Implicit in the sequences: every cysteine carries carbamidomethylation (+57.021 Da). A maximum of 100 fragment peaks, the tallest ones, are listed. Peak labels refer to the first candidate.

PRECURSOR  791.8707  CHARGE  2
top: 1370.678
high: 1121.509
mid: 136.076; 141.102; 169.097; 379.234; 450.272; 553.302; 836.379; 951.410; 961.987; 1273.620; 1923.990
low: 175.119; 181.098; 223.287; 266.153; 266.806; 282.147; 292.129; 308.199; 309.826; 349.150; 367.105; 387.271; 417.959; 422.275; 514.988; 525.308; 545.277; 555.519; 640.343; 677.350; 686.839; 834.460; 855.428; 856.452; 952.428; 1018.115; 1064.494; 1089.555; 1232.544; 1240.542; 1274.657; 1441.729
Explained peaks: imm. Y (136.076), y1 (175.119), internal-YQG (349.150), y3 (387.271), y6 (836.379), y7 (951.410), y8 (1064.494), y9 (1121.509), y10-NH3 (1232.544)
Call: VAYQGLDCECIVR
Confidence: 99%
Alternative assignments: none found
Modified residues: only the fixed ones
Elemental formula: C66H107N19O22S2
Mass error: -0.7 ppm
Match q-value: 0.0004
Precursor neutral mass: 1581.727 Da

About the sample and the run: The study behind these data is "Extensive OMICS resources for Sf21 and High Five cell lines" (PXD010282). The study covers Spodoptera frugiperda and Trichoplusia ni. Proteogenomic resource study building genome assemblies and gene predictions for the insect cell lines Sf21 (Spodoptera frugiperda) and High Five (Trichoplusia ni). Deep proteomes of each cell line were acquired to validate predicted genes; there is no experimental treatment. Recorded for this sample: strain: High Five; material: cells; extract: tryptic peptides, high pH reversed-phase prefractionated; method: MaxQuant Andromeda peak list, HCD FTMS. For digestion, trypsin was used. Peaks come from MaxQuant's processed lists, in which most multiply charged fragments are given as 1+.